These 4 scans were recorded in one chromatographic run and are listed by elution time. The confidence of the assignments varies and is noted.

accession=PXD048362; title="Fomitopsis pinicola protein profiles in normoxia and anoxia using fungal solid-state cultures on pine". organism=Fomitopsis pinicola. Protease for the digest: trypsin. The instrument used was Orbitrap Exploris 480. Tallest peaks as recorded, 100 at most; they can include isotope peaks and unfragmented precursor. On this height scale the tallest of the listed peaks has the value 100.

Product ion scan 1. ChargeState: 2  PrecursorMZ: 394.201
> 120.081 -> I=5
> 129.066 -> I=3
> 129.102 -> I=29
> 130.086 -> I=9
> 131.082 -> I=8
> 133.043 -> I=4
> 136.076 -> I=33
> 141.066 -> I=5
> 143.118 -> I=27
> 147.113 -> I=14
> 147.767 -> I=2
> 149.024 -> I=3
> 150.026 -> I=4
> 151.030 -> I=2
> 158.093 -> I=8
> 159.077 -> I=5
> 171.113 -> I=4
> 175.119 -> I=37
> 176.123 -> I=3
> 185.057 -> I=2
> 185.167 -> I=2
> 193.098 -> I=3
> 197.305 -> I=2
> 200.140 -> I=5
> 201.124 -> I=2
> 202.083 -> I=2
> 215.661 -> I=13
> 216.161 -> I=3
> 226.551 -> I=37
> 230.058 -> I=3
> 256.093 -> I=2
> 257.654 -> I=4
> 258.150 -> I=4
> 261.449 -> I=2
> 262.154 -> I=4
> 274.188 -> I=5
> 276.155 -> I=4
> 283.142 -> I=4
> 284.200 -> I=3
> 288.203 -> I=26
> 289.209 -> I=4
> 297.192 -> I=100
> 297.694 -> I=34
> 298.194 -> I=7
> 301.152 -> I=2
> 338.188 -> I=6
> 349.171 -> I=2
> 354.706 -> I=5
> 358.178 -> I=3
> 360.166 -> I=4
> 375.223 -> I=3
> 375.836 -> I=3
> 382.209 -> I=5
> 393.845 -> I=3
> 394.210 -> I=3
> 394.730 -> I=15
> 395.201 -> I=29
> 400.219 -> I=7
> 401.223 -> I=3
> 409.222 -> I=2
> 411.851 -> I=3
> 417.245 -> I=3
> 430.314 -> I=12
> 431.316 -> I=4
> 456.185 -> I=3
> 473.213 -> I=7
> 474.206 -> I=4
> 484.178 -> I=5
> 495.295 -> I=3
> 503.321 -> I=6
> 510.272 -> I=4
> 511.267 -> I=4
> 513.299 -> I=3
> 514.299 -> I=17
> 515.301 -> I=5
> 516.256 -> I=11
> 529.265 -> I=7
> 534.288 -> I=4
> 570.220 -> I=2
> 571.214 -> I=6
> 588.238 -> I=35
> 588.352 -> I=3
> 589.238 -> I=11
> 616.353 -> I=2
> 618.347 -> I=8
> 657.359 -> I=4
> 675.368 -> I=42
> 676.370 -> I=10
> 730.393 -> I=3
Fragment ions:
131.082 → a2
141.066 → b2-H2O
158.093 → y1-NH3
159.077 → b2
175.119 → y1
176.123 → y1 13C
256.093 → b3-H2O
257.654 → y4²⁺
288.203 → y2
289.209 → y2 13C
400.219 → y3-NH3
401.223 → y3-NH3 13C
417.245 → y3
514.299 → y4
515.301 → y4 13C
Peptide call: ASDPELR, likely

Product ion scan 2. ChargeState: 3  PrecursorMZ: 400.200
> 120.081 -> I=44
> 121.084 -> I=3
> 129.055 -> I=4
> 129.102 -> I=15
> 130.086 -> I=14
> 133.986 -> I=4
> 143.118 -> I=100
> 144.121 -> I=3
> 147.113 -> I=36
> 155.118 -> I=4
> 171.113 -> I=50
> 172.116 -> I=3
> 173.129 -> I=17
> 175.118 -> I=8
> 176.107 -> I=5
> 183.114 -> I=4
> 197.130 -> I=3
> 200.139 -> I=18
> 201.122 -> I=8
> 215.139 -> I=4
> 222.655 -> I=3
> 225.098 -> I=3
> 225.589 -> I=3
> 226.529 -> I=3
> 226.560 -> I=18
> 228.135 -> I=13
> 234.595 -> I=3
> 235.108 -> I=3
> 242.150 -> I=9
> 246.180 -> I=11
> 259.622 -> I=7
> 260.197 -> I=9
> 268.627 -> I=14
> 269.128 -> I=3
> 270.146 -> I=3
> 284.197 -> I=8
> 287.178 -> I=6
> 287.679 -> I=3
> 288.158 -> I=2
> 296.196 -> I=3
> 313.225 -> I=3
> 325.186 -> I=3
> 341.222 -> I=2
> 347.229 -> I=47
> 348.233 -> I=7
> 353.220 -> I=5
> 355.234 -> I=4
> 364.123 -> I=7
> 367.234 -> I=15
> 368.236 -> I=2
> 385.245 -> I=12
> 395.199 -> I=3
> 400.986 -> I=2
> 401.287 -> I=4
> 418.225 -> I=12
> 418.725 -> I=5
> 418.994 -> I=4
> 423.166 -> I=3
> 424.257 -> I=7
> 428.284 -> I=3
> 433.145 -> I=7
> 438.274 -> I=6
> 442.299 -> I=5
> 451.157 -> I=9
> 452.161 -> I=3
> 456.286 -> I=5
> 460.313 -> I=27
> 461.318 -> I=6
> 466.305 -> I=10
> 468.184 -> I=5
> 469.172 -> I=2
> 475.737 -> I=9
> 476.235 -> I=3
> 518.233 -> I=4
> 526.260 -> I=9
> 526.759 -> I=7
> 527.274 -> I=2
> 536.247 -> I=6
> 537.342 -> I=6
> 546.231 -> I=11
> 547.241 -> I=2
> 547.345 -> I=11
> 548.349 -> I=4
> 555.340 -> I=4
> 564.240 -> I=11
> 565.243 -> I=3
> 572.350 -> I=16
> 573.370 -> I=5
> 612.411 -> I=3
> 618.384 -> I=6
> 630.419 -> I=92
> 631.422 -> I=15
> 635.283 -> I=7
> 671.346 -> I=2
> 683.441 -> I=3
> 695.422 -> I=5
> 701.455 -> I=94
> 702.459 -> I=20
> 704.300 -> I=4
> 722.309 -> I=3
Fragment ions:
120.081 → immonium F
121.084 → immonium F 13C
175.118 → y1
222.655 → y3²⁺
287.178 → y4²⁺
287.679 → y4²⁺ 13C
418.225 → y6²⁺
418.725 → y6²⁺ 13C
475.737 → y7²⁺
476.235 → y7²⁺ 13C
526.260 → y8²⁺
526.759 → y8²⁺ 13C
555.340 → y4-H2O
671.346 → y5-NH3
Peptide call: FTDFDEIRR, probable
Modified residues: none
Elemental formula: C53H79N15O17
Order not fixed by the main ion series: F4-D5, I7-R8

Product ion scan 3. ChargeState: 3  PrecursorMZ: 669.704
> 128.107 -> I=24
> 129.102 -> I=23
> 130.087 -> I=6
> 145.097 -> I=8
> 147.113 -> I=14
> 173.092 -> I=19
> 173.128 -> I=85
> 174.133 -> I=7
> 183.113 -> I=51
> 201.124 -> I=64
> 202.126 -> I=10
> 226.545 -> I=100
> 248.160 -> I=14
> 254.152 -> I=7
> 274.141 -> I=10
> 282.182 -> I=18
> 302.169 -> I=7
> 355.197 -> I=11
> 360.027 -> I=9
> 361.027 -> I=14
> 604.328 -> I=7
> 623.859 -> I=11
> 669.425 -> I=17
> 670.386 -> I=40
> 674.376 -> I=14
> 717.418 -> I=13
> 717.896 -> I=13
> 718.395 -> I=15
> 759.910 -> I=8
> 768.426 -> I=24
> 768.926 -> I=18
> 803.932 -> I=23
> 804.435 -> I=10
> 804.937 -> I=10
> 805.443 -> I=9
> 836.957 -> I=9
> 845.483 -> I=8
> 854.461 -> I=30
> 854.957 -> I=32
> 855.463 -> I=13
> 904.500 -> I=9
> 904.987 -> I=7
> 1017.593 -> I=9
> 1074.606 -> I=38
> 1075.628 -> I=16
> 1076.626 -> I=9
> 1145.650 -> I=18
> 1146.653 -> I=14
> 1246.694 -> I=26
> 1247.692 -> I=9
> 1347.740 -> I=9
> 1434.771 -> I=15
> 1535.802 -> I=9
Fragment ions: no ion series assigned
Peptide call: unassigned

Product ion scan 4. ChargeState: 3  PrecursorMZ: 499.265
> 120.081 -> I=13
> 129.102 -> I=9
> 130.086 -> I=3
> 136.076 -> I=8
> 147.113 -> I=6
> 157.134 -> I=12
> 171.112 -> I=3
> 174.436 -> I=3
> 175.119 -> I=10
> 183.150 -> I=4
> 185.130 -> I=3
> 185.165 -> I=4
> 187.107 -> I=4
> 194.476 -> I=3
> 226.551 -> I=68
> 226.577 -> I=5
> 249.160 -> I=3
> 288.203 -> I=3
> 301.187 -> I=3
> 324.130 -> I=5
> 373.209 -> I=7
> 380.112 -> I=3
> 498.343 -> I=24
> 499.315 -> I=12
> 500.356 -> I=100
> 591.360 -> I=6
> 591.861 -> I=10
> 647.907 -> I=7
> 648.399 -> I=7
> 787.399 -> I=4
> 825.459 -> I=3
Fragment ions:
129.102 → y1-H2O
130.086 → y1-NH3
136.076 → immonium Y
147.113 → y1
157.134 → a2
185.130 → b2
187.107 → y3²⁺
324.130 → GEH internal
373.209 → y3
825.459 → y7
Peptide call: AIGEHYPELLPEK, likely